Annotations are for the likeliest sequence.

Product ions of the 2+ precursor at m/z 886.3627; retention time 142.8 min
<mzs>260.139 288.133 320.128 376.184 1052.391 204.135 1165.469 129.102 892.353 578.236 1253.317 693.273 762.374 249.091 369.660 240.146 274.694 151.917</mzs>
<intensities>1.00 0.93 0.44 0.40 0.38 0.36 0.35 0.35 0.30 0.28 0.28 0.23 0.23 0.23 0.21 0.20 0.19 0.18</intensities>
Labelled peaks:
* 129.102 = y1-H2O
* 204.135 = y2
* 249.091 = internal TM(ox)
* 260.139 = a2
* 288.133 = b2
* 320.128 = internal TM(ox)A
* 376.184 = y4
* 578.236 = y6
* 693.273 = y7
* 892.353 = y9
* 1052.391 = y10
* 1165.469 = y11
Peptide matches:
1. TWTM(ox)ALC(cam)QADSDGDGK (confident)
Mods: oxidation on M4 and carbamidomethylation on C7
Chemical formula: C71H110N20O29S2
Bond coverage: 8 of 15
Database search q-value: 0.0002
Protein: Temptin Cys/Cys disulfide domain-containing protein (TRIADDRAFT_38448, B3SBA7)

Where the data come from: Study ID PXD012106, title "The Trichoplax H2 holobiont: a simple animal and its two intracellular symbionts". The sample was obtained from Trichoplax sp. H2. Conditions of this sample: material: whole animals. Cleavage enzyme: trypsin. Instrument: Q Exactive; fragmentation: HCD.